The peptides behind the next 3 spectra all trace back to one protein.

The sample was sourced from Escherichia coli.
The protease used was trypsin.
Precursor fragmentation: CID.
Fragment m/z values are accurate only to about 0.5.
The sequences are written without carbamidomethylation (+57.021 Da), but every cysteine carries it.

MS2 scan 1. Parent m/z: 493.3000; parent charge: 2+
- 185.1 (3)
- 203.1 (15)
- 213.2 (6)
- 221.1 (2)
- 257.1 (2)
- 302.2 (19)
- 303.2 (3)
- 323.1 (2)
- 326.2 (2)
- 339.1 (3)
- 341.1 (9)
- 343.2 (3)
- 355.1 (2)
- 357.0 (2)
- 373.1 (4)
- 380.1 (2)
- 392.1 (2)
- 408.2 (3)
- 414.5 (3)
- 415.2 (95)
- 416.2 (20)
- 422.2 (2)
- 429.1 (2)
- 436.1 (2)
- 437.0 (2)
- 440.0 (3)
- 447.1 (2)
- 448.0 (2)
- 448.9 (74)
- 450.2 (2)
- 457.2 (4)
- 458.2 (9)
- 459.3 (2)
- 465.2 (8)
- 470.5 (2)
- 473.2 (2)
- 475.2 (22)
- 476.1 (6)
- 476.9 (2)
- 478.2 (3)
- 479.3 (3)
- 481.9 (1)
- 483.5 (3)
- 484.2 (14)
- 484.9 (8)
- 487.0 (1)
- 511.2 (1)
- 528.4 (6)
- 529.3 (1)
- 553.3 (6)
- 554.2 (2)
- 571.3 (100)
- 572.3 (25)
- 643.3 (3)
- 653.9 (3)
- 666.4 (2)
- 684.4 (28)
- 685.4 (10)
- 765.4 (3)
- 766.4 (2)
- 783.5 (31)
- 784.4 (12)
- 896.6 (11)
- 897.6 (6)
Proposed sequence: ASLADIIVLA, probability 0.99
Assigned peaks: y2 at 203.1, y3 at 302.2, y4 at 415.2, y5 at 528.4, b4 at 343.2, b5 at 458.2, b6 at 571.3, b7 at 684.4, b8 at 783.5, b9 at 896.6, y2-H2O at 185.1, b6-H2O at 553.3, b8-H2O at 765.4, precursor-H2O²⁺ at 484.2, y4 iso1 at 416.2, b5 iso1 at 459.3, y5 iso1 at 529.3, b6-H2O iso1 at 554.2, b6 iso1 at 572.3, b7 iso1 at 685.4, b8-H2O iso1 at 766.4, b8 iso1 at 784.4, b9 iso1 at 897.6

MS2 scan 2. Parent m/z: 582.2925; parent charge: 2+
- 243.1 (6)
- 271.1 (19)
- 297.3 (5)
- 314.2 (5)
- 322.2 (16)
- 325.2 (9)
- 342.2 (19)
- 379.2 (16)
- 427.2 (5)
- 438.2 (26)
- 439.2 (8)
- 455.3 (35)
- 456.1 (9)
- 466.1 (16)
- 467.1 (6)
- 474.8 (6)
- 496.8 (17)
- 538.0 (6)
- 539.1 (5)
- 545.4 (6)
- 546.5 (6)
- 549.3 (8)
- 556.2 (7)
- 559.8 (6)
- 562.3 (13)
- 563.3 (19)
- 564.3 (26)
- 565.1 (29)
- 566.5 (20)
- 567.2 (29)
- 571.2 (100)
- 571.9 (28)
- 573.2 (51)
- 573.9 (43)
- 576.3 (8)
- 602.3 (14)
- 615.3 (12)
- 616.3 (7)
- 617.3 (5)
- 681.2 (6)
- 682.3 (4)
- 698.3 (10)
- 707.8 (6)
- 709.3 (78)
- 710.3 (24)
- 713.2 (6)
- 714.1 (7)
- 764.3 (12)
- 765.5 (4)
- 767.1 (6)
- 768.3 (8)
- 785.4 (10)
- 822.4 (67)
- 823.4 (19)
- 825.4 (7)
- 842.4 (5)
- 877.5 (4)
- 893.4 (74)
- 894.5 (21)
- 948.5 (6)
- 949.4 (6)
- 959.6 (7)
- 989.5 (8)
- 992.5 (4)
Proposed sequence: GNVALENSGFR, probability 0.99
Assigned peaks: y2 at 322.2, y3 at 379.2, y4 at 466.1, y6 at 709.3, y7 at 822.4, y8 at 893.4, y9 at 992.5, y9²⁺ at 496.8, b3 at 271.1, b4 at 342.2, b5 at 455.3, b7 at 698.3, b8 at 785.4, b9 at 842.4, b10 at 989.5, y5-H2O at 562.3, y5-NH3 at 563.3, b4-NH3 at 325.2, b5-NH3 at 438.2, b6-NH3 at 567.2, b8-NH3 at 768.3, b9-NH3 at 825.4, a3 at 243.1, a4 at 314.2, a5 at 427.2, precursor-H2O²⁺ at 573.2, b5-NH3 iso1 at 439.2, b5 iso1 at 456.1, y4 iso1 at 467.1, y6 iso1 at 710.3, y7 iso1 at 823.4, y8 iso1 at 894.5

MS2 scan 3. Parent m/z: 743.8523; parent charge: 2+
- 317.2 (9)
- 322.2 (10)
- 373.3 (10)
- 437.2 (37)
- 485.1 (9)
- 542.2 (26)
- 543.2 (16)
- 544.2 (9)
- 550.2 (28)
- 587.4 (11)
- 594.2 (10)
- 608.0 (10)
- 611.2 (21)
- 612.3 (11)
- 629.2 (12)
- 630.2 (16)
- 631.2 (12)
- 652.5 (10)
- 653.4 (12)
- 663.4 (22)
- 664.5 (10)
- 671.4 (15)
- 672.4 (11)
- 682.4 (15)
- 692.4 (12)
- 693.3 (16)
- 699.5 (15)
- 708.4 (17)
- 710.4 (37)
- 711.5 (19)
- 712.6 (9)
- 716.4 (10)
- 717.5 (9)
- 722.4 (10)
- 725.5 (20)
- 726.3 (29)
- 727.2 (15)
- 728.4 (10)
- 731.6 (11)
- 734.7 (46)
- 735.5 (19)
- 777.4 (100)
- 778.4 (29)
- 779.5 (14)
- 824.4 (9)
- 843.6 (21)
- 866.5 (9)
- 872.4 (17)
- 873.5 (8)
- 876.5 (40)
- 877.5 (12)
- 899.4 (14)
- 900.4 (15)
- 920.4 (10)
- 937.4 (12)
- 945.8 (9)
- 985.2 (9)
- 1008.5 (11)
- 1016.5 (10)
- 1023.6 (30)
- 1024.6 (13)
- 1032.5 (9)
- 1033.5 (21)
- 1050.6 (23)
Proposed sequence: SNDFFVNLLDM(ox)R, probability 0.99
Assigned peaks: y2 at 322.2, y3 at 437.2, y4 at 550.2, y5 at 663.4, y6 at 777.4, y7 at 876.5, y8 at 1023.6, b3 at 317.2, b5 at 611.2, b6 at 710.4, b7 at 824.4, b8 at 937.4, b9 at 1050.6, b5-NH3 at 594.2, b6-NH3 at 693.3, b8-NH3 at 920.4, b9-H2O at 1032.5, b9-NH3 at 1033.5, precursor-H2O²⁺ at 734.7, b5 iso1 at 612.3, y5 iso1 at 664.5, b6 iso1 at 711.5, y6 iso1 at 778.4, y7 iso1 at 877.5, y8 iso1 at 1024.6

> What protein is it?
Catalase-peroxidase 1 (katG1, Q7A978).

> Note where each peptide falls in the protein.
GNVALENSGFR (167-177), ASLADIIVLA (523-532), SNDFFVNLLDMR (639-650).

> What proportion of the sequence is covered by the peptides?
5%, that is 33 of 726 residues.